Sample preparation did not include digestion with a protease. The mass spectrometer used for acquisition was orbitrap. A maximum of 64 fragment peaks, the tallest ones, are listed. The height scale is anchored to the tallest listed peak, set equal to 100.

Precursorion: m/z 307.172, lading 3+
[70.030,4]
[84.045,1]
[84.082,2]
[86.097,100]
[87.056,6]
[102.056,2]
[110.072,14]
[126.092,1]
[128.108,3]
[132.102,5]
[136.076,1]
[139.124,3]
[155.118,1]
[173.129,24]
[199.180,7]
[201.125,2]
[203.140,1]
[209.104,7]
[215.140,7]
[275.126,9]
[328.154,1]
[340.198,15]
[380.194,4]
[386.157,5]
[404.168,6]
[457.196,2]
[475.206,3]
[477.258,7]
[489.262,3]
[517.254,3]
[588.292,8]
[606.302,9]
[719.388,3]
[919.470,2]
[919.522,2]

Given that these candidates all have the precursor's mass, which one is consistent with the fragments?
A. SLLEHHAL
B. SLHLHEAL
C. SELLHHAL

Candidate A, SLLEHHAL. Matches (b and y ions) = 7 for A, 4 for B and 4 for C.

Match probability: 0.99
Annotation: 132.102 -> y1, 203.140 -> y2, 340.198 -> y3, 477.258 -> y4, 606.302 -> y5, 719.388 -> y6, 201.125 -> b2, 588.292 -> y5-18, 173.129 -> a2, 209.104 -> internal HA, 275.126 -> internal HH, 380.194 -> internal LEH, 386.157 -> internal EHH-18, 404.168 -> internal EHH, 475.206 -> internal EHHA, 517.254 -> internal LEHH, 84.045 -> imm E-18, 86.097 -> imm L/I, 102.056 -> imm E, 110.072 -> imm H